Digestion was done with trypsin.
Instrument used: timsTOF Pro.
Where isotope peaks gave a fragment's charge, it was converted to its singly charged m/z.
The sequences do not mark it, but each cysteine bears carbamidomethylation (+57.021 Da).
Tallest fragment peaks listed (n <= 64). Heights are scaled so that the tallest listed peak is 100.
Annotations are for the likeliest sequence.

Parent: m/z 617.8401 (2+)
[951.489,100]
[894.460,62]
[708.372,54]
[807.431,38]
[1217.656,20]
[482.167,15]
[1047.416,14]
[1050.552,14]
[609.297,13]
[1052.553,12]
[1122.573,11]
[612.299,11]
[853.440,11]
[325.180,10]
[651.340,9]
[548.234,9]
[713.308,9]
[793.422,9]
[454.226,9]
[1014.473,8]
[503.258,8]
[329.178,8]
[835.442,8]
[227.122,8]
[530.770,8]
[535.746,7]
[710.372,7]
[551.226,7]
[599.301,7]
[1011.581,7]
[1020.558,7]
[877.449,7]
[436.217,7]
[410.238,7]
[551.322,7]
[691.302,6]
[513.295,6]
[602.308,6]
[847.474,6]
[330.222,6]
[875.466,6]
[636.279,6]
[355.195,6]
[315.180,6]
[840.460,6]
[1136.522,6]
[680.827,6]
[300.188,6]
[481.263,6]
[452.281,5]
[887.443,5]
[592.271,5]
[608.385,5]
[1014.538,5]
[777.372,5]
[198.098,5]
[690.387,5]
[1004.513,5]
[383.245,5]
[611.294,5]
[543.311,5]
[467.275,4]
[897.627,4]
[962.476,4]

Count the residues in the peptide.
Number of residues: 12.

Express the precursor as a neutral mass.
The m/z less the proton mass (1.00728), all multiplied by 2, is 1233.666 Da.

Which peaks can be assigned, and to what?
609.297 -> y(5) | 708.372 -> y(6) +V | 807.431 -> y(7) +V | 894.460 -> y(8) +S | 951.489 -> y(9) +G | 1050.552 -> y(10) +V | 592.271 -> y(5)-NH3 | 877.449 -> y(8)-NH3 | 410.238 -> b(5)-H2O | 608.385 -> b(7)-H2O

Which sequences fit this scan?
LAVGSVVESAFR
Estimated probability: 0.99

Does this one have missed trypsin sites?
None.

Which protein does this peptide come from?
Podocan (Podn, Q7TQ62), residues 559 to 570.

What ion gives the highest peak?
m/z 951.489: y(9), the last 9 residues (GSVVESAFR), charge 1+.